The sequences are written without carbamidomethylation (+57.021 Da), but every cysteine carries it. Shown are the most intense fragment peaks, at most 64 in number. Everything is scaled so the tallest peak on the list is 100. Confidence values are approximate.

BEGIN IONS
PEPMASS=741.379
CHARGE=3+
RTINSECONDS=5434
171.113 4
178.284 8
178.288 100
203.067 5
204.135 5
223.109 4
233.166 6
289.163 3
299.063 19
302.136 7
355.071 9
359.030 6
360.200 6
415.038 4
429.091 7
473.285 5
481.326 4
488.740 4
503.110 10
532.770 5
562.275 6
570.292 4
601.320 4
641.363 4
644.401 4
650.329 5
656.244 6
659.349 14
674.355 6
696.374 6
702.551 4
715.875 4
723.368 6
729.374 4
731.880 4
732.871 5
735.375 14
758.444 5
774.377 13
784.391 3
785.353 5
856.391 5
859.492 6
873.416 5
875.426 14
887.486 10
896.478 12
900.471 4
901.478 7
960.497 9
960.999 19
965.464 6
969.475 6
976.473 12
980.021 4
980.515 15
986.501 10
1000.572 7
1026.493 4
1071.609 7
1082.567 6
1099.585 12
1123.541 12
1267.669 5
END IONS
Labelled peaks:
- 289.163: y2
- 360.200: y3
- 473.285: y4
- 488.740: y9^2
- 562.275: y10^2
- 659.349: y6
- 735.375: precursor-H2O^3
- 774.377: y7
- 856.391: b8-NH3
- 873.416: b8
- 875.426: y8
- 969.475: b9-NH3
- 976.473: y9
- 986.501: b9
- 1082.567: b10-NH3
- 1099.585: b10
- 1123.541: y10
Peptide call: LDVNTCGLLLFTTDGELANR
Conf.: confident
Elemental formula: C95H156N26O33S | Share of listed intensity explained: 27% | Cleavages seen: 10 of 19 | From protein: Ribosomal large subunit pseudouridine synthase B (rluB, Q8X4Q8) | Precursor neutral mass: 2221.115 Da | Stretches of unproven order: L1-L8, G15-E16, N19-R20

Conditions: Organism(s): Escherichia coli. Sample conditions: fraction: peptide SEC fraction 8. Protein digestion was performed with trypsin. Tandem mass spectra were obtained on Orbitrap Fusion Lumos by means of HCD fragmentation.